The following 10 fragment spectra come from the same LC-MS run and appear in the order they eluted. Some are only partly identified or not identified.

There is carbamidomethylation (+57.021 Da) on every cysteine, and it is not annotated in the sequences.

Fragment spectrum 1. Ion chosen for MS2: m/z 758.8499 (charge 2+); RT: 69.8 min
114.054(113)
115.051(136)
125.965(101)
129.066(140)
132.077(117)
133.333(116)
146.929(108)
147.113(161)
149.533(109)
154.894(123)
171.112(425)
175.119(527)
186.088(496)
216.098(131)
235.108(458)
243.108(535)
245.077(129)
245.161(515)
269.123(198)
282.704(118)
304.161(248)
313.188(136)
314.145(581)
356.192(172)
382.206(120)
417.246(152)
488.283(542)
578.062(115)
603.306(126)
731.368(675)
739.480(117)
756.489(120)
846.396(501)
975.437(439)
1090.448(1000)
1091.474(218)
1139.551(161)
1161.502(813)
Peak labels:
m/z 175.119: y1
m/z 304.161: y2
m/z 417.246: y3
m/z 488.283: y4
m/z 603.306: y5
m/z 731.368: y7
m/z 846.396: y8
m/z 975.437: y9
m/z 1161.502: y11
m/z 171.112: b2
m/z 356.192: b4
m/z 115.051: int GG
m/z 129.066: int GA
m/z 186.088: int GQ
m/z 243.108: int GGQ
m/z 245.077: int DE
m/z 314.145: int GGQA
Peptide call: IGGQADEDGADALER, 75%
Neutral mass: 1515.685 Da

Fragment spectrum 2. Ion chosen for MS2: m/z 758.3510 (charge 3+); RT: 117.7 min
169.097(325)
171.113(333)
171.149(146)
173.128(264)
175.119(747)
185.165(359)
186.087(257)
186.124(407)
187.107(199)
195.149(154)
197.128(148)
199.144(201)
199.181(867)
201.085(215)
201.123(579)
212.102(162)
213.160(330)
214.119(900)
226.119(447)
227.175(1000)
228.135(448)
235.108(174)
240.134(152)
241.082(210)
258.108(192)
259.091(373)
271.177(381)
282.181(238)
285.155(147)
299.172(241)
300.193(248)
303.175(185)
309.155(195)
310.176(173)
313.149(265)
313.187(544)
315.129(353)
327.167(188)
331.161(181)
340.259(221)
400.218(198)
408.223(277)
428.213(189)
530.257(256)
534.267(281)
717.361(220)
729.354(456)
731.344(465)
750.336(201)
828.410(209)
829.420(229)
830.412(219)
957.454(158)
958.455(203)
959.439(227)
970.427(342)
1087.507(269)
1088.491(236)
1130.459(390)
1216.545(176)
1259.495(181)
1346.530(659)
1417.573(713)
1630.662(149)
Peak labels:
m/z 310.176: y2
m/z 534.267: y4
m/z 750.336: y6
m/z 970.427: y8
m/z 1130.459: y9
m/z 1259.495: y10
m/z 1346.530: y11
m/z 1417.573: y12
m/z 331.161: b4
m/z 226.119: b3-18
m/z 313.149: b4-18
Peptide call: GSVSLVVN[Deamidated]VASECGYTDSHYK, 70%; else GSVSLVVNVASECGYTDSHYK isolated at M+1, 20%
From protein: Glutathione peroxidase (GPX7, A0A674GPA2)
Taxon: Taeniopygia guttata
Neutral mass: 2272.031 Da

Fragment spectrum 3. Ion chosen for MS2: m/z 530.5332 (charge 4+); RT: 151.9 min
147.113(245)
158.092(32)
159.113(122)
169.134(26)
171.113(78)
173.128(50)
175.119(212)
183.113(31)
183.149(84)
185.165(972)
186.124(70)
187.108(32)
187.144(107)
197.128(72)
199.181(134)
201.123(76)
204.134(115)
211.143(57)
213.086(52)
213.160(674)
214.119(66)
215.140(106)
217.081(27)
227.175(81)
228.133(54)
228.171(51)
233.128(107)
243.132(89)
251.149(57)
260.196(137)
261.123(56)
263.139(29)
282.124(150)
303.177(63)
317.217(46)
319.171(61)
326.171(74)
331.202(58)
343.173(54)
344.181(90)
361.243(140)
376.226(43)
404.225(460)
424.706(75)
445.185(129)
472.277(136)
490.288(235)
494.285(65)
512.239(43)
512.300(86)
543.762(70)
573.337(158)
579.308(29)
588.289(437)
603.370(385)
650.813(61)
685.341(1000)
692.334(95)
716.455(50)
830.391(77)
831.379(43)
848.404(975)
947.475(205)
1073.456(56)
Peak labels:
m/z 147.113: y1
m/z 260.196: y2
m/z 361.243: y3
m/z 490.288: y4
m/z 603.370: y5
m/z 716.455: y6
m/z 228.171: b2
m/z 543.762: b9^2+
m/z 650.813: b11^2+
m/z 472.277: y4-18
m/z 211.143: b2-17
m/z 692.334: b12-18^2+
Peptide call: KVYIDSEHNVDTLLETLK isolated at M+2, 98%
Modifications: none
Bond coverage: 9 of 17
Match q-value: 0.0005
From protein: Copper transport protein ATOX1 (ATOX1, H0YR72)
Taxon: Taeniopygia guttata
Neutral mass: 2118.104 Da (M+2 peak)

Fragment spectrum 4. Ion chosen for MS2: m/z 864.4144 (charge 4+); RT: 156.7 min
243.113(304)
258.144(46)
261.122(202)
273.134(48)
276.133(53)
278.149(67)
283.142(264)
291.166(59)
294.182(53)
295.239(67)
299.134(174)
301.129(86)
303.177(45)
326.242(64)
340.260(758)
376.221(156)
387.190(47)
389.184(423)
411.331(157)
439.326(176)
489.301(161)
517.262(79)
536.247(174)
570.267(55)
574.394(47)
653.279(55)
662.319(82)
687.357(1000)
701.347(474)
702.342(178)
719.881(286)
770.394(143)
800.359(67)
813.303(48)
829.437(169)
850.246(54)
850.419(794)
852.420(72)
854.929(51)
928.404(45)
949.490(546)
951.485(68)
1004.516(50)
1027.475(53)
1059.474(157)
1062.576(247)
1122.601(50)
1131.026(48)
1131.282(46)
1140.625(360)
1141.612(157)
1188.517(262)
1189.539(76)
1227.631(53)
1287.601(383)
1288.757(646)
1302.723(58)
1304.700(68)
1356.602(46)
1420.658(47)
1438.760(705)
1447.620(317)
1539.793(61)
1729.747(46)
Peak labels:
m/z 291.166: y3
m/z 517.262: y5
m/z 701.347: y7
m/z 829.437: y8
m/z 1140.625: y11
m/z 1438.760: y14
m/z 719.881: y14^2+
m/z 1539.793: y15
m/z 770.394: y15^2+
m/z 1004.516: y19^2+
m/z 261.122: b2
m/z 389.184: b3
m/z 536.247: b4
m/z 1059.474: b9
m/z 1188.517: b10
m/z 1287.601: b11
m/z 1447.620: b12
m/z 1729.747: b15
m/z 1122.601: y11-18
m/z 854.929: y16-17^2+
m/z 243.113: b2-18
m/z 273.134: int NW-28
m/z 276.133: int FQ
m/z 283.142: int PAN
m/z 299.134: int PNS
m/z 301.129: int NW
m/z 570.267: int PANWT
Peptide call: [Acetyl]-AFQFVETHGEVCPANWTPNSPTIKPSPEGSK, 75%
Neutral mass: 3453.628 Da

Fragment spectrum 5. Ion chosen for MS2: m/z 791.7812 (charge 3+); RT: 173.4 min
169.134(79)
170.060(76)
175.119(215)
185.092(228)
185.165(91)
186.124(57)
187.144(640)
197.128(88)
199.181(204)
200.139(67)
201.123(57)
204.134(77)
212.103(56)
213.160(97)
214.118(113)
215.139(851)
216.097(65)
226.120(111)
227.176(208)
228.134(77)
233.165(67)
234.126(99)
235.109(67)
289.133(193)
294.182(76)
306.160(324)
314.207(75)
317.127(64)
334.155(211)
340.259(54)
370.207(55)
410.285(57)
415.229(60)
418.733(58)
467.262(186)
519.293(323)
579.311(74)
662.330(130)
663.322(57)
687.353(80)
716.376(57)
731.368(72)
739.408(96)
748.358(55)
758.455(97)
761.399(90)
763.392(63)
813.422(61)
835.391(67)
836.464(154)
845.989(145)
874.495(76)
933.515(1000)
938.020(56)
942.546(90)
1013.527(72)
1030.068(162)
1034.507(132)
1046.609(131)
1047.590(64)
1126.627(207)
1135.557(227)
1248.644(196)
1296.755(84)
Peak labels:
m/z 175.119: y1
m/z 739.408: y6
m/z 370.207: y6^2+
m/z 836.464: y7
m/z 418.733: y7^2+
m/z 933.515: y8
m/z 467.262: y8^2+
m/z 1046.609: y9
m/z 1296.755: y11
m/z 845.989: y15^2+
m/z 938.020: y17^2+
m/z 1030.068: y19^2+
m/z 215.139: b2
m/z 314.207: b3
m/z 197.128: b2-18
m/z 187.144: a2
m/z 185.092: int PS
m/z 185.165: int LV-28
m/z 199.181: int LL-28
m/z 201.123: int SI
m/z 213.160: int LV
m/z 227.176: int LL
m/z 579.311: int PSPPSI
Peptide call: TLVPSPSPPSIHLLPPPPEQLR isolated at M+1, 90%
Modifications: none
Bond coverage: 10 of 21
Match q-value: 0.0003
Neutral mass: 2372.322 Da (M+1 peak)

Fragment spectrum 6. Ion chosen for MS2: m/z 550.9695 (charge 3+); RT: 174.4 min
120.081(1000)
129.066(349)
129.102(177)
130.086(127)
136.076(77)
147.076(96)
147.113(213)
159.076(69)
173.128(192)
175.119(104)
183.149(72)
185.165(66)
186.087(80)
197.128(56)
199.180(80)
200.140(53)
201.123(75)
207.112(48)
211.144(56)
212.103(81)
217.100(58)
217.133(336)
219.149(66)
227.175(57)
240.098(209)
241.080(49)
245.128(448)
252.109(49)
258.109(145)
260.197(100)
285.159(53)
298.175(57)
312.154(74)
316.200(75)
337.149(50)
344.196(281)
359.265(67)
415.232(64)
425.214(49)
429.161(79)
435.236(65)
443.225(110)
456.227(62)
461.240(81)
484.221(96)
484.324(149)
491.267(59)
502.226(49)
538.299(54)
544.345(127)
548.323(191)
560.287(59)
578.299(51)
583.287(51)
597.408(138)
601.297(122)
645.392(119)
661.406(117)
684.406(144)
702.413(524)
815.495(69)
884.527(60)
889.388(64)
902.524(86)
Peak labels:
m/z 147.113: y1
m/z 260.197: y2
m/z 359.265: y3
m/z 544.345: y5
m/z 645.392: y6
m/z 702.413: y7
m/z 815.495: y8
m/z 902.524: y9
m/z 258.109: b2
m/z 502.226: b4
m/z 601.297: b5
m/z 129.102: y1-18
m/z 130.086: y1-17
m/z 684.406: y7-18
m/z 884.527: y9-18
m/z 240.098: b2-18
m/z 241.080: b2-17
m/z 337.149: b3-18
m/z 484.221: b4-18
m/z 583.287: b5-18
m/z 159.076: int GT
m/z 173.128: int SL-28
m/z 186.087: int GQ
m/z 201.123: int SL
m/z 217.133: int PF-28
m/z 245.128: int PF
m/z 344.196: int PFV
m/z 491.267: int PFVF
m/z 578.299: int PFVFS
m/z 120.081: Imm-F
Peptide call: EQPFVFSLGTGQVIK isolated at M+1, 99%
Modifications: none
Bond coverage: 11 of 14
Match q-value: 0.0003
Neutral mass: 1649.887 Da (M+1 peak)

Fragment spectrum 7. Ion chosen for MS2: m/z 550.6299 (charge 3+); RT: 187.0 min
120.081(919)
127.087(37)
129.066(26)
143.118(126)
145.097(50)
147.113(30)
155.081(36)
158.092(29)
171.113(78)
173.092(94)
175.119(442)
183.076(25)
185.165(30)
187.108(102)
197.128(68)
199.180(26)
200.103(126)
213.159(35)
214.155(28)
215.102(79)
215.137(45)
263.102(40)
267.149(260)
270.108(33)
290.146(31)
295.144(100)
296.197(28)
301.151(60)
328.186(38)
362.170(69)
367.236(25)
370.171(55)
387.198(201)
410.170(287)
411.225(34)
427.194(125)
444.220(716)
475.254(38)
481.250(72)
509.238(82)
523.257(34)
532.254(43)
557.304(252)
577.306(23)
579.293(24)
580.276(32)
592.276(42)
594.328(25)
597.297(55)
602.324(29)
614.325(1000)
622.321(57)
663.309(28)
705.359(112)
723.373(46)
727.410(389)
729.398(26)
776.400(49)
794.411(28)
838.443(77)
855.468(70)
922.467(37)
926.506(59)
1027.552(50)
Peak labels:
m/z 175.119: y1
m/z 290.146: y2
m/z 387.198: y3
m/z 444.220: y4
m/z 557.304: y5
m/z 614.325: y6
m/z 727.410: y7
m/z 855.468: y8
m/z 926.506: y9
m/z 1027.552: y10
m/z 295.144: b2
m/z 410.170: b3
m/z 509.238: b4
m/z 622.321: b5
m/z 723.373: b6
m/z 794.411: b7
m/z 922.467: b8
m/z 158.092: y1-17
m/z 370.171: y3-17
m/z 427.194: y4-17
m/z 597.297: y6-17
m/z 838.443: y8-17
m/z 705.359: b6-18
m/z 776.400: b7-18
m/z 267.149: a2
m/z 594.328: a5
m/z 127.087: int GP-28
m/z 143.118: int LG-28
m/z 145.097: int TA-28
m/z 155.081: int GP
m/z 171.113: int LG
m/z 173.092: int TA
m/z 185.165: int VL-28
m/z 187.108: int DV-28
m/z 197.128: int LT-18
m/z 200.103: int AQ
m/z 213.159: int VL
m/z 215.102: int DV
m/z 215.137: int LT
m/z 263.102: int FD
m/z 270.108: int GPD
m/z 301.151: int TAQ
m/z 328.186: int DVL
m/z 362.170: int FDV
m/z 475.254: int FDVL
m/z 120.081: Imm-F
Peptide call: FFDVLTAQLGLGPDR isolated at M+1, 99%
Modifications: none
Bond coverage: 13 of 14
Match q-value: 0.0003
From protein: D-dopachrome decarboxylase (DDT, B5G0R9)
Taxon: Taeniopygia guttata
Neutral mass: 1648.868 Da (M+1 peak)

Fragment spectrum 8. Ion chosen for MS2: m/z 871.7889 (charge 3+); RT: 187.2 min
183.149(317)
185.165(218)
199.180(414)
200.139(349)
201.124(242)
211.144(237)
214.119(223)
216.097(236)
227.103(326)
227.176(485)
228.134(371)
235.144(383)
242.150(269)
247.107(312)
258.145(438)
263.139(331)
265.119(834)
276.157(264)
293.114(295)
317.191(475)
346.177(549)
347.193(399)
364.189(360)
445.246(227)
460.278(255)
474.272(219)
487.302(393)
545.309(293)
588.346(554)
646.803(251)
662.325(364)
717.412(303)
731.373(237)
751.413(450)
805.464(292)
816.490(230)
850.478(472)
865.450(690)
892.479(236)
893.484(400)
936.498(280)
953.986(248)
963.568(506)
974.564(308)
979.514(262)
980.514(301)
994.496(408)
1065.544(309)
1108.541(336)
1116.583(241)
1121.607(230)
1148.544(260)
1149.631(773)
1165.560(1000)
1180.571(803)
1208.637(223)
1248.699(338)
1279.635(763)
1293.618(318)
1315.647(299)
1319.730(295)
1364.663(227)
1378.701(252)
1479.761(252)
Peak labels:
m/z 317.191: y3
m/z 487.302: y5
m/z 588.346: y6
m/z 751.413: y7
m/z 865.450: y8
m/z 994.496: y9
m/z 1108.541: y10
m/z 1165.560: y11
m/z 1293.618: y12
m/z 1364.663: y13
m/z 258.145: b3
m/z 850.478: b9
m/z 963.568: b10
m/z 1149.631: b12
m/z 1248.699: b13
m/z 1319.730: b14
m/z 1148.544: y11-17
m/z 242.150: int GIA
Peptide call: AVSSAIAHLLGEVAQGNENYTGIAAR isolated at M+1, 99%
Modifications: none
Bond coverage: 14 of 25
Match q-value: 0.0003
From protein: Talin 1 (TLN1, H0YUF7)
Taxon: Taeniopygia guttata
Neutral mass: 2612.345 Da (M+1 peak)

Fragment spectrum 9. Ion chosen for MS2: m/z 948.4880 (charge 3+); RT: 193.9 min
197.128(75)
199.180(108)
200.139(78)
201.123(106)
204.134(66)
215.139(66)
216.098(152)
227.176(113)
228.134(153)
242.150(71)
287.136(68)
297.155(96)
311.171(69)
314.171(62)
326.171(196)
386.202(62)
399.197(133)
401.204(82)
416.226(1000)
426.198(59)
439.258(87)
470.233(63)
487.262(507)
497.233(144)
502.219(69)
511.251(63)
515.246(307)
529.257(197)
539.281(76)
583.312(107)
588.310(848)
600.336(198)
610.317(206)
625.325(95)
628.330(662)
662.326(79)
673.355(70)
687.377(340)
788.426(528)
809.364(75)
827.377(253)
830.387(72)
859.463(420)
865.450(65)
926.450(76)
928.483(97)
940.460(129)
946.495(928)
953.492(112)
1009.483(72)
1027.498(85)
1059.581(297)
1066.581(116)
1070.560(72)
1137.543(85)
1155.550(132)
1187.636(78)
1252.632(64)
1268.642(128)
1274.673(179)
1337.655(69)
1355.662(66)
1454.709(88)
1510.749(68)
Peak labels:
m/z 416.226: y4
m/z 487.262: y5
m/z 588.310: y6
m/z 687.377: y7
m/z 788.426: y8
m/z 859.463: y9
m/z 946.495: y10
m/z 1059.581: y11
m/z 1187.636: y12
m/z 1274.673: y13
m/z 228.134: b3
m/z 386.202: b5
m/z 515.246: b6
m/z 628.330: b7
m/z 953.492: b10
m/z 1066.581: b11
m/z 1252.632: b13
m/z 1454.709: b15
m/z 399.197: y4-17
m/z 470.233: y5-17
m/z 928.483: y10-18
m/z 297.155: b4-18
m/z 497.233: b6-18
m/z 610.317: b7-18
m/z 200.139: a3
m/z 600.336: a7
m/z 201.123: int LS
m/z 216.098: int SQ
m/z 242.150: int QL
m/z 287.136: int GASA
m/z 314.171: int AEI
m/z 326.171: int PLD
m/z 401.204: int SAEI
m/z 439.258: int IPLD
Peptide call: VGASAEIPLDIGESDLSQLSATVTAPSGR isolated at M+2, 99%
Modifications: none
Bond coverage: 18 of 28
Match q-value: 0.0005
From protein: Filamin-A-like (FLNA, A0A674G9F2)
Taxon: Taeniopygia guttata
Neutral mass: 2842.442 Da (M+2 peak)

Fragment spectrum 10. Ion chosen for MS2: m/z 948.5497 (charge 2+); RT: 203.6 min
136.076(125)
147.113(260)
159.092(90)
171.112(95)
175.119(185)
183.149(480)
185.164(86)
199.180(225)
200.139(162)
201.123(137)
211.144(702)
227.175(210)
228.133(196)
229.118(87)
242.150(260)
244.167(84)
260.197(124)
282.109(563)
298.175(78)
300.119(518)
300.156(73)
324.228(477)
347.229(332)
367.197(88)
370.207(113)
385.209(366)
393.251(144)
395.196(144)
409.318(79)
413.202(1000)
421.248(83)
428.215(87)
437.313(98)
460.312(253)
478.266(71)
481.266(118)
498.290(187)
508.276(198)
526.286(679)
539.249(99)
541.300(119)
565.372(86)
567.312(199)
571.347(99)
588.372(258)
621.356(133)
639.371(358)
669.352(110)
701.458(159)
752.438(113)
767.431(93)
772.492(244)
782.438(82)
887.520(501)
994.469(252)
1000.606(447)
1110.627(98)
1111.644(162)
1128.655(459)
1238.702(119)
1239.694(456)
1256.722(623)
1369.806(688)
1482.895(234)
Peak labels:
m/z 147.113: y1
m/z 260.197: y2
m/z 347.229: y3
m/z 460.312: y4
m/z 588.372: y5
m/z 701.458: y6
m/z 772.492: y7
m/z 887.520: y8
m/z 1000.606: y9
m/z 1128.655: y10
m/z 1256.722: y11
m/z 1369.806: y12
m/z 1482.895: y13
m/z 300.119: b3
m/z 413.202: b4
m/z 526.286: b5
m/z 639.371: b6
m/z 767.431: b7
m/z 571.347: y5-17
m/z 1111.644: y10-17
m/z 1238.702: y11-18
m/z 1239.694: y11-17
m/z 282.109: b3-18
m/z 395.196: b4-18
m/z 508.276: b5-18
m/z 621.356: b6-18
m/z 385.209: a4
m/z 498.290: a5
m/z 183.149: int PL-28
m/z 199.180: int LL-28
m/z 201.123: int LS
m/z 211.144: int PL
m/z 227.175: int LL
m/z 229.118: int ID
m/z 242.150: int LQ
m/z 298.175: int SPL
m/z 300.156: int IDA
m/z 324.228: int PLL
m/z 370.207: int LQQ
m/z 428.215: int QIDA
m/z 437.313: int PLLL
m/z 565.372: int PLLLQ
Peptide call: DSPLLLQQIDALQLSLK isolated at M+1, 99%
Modifications: none
Bond coverage: 14 of 16
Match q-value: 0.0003
From protein: Dynactin subunit 1 (DCTN1, A0A674GZU0)
Taxon: Taeniopygia guttata
Neutral mass: 1895.085 Da (M+1 peak)

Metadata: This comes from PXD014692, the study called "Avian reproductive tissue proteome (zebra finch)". Biological source: Taeniopygia guttata. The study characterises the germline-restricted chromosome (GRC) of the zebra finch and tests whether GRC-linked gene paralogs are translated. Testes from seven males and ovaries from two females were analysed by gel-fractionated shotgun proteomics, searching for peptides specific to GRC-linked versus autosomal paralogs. Recorded for this sample: run type: fraction series; extract: RIPA buffer protein extract, SDS-PAGE in-gel tryptic digest. Proteins were digested with trypsin. Mass spectrometer: Q Exactive. Fragmentation method: HCD.